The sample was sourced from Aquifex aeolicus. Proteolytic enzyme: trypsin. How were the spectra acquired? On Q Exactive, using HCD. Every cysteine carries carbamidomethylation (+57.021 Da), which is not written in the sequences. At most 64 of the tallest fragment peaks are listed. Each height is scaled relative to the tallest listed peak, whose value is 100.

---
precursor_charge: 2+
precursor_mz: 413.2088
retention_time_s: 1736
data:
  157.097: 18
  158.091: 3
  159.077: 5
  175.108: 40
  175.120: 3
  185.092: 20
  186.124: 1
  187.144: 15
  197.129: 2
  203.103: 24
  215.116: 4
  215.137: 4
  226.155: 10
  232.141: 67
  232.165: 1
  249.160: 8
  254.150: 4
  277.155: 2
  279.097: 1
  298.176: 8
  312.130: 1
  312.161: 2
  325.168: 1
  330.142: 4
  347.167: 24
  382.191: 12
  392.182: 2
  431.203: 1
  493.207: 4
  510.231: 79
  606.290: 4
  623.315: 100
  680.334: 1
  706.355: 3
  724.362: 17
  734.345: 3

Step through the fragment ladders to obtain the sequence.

The precursor is at m/z 413.2088, its charge is 2+, and its neutral mass is 824.403 Da.

The y ladder begins at 19.018 (water plus a proton) and is read from the C-terminus:
y1 175.120: +156.102 = R
y2 232.141: +57.021 = G
y3 347.167: +115.026 = D
y4 510.231: +163.064 = Y
y5 623.315: +113.084 = L/I
y6 724.362: +101.047 = T
The gap from the last y ion to the whole peptide (MH+) is 101.05, which corresponds to T

The matching sequence is TTLYDGR, which has a calculated mass of 824.403 Da. The mass differences alone cannot distinguish L from I.

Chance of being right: 0.99
Peak annotations:
ion	m/z
y1-17	158.09
a2	175.11
y1	175.12
b2-18	185.09
internal TL-28	187.14
internal TL-18	197.13
b2	203.10
y2-17	215.12
internal TL	215.14
y2	232.14
internal LY-28	249.16
internal LY	277.16
internal YD	279.10
b3-18	298.18
y5^2+	312.16
y3-17	330.14
y3	347.17
internal LYD	392.18
y4-17	493.21
y4	510.23
y5-17	606.29
y5	623.32
y6-18	706.36
y6	724.36